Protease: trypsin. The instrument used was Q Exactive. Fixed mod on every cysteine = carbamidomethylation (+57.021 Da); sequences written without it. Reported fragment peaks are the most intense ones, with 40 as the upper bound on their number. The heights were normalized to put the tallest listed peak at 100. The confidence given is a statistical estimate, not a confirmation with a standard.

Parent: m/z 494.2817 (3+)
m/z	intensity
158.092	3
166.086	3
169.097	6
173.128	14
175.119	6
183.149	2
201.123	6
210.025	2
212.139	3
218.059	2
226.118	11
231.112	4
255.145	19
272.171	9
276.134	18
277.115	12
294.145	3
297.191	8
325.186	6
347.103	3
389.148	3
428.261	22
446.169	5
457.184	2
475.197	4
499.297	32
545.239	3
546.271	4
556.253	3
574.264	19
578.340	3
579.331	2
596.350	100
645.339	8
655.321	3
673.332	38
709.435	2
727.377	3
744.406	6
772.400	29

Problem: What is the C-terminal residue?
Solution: Arginine, R.

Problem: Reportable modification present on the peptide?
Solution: Modifications to report: none.

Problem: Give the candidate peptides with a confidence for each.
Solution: KGCEVVVIPAGVPR, high, 99%

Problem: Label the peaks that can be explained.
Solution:
* 158.092 = y1-17
* 169.097 = b2-17
* 175.119 = y1
* 218.059 = int GC
* 226.118 = int PAG
* 255.145 = y2-17
* 272.171 = y2
* 325.186 = int PAGV
* 347.103 = int GCE
* 389.148 = int CEV
* 428.261 = y4
* 446.169 = int GCEV
* 457.184 = b4-18
* 475.197 = b4
* 499.297 = y5
* 546.271 = a5
* 556.253 = b5-18
* 574.264 = b5
* 596.350 = y6
* 645.339 = a6
* 655.321 = b6-18
* 673.332 = b6
* 709.435 = y7
* 744.406 = a7
* 772.400 = b7